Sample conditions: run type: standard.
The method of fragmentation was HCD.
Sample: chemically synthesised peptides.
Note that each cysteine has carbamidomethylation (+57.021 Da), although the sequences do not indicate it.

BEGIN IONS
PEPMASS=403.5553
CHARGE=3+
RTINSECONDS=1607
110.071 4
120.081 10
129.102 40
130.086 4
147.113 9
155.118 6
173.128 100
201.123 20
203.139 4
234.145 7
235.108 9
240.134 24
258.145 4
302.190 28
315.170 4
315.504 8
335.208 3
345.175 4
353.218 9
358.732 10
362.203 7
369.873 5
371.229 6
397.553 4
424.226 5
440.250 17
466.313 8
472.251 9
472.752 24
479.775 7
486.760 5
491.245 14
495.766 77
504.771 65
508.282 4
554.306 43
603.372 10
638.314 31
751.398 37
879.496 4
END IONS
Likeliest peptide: TVEKLFEQSK 0.99
Modifications: none | Matched intensity: 78% | Backbone bonds with an ion: 9 of 9 | Neutral mass: 1207.644 Da
Assignments: immonium F (120.081); y1-H2O (129.102); y1-NH3 (130.086); y1 (147.113); a2 (173.128); b2 (201.123); y2 (234.145); EK-H2O internal (240.134); EK internal (258.145); y3-NH3 (345.175); EKL-H2O internal (353.218); y3 (362.203); y9+++ (369.873); EKL internal (371.229); precursor-H2O+++ (397.553); y7++ (440.250); y4 (491.245); y8-H2O++ (495.766); y8++ (504.771); y9++ (554.306); y5 (638.314); y6 (751.398); y7 (879.496)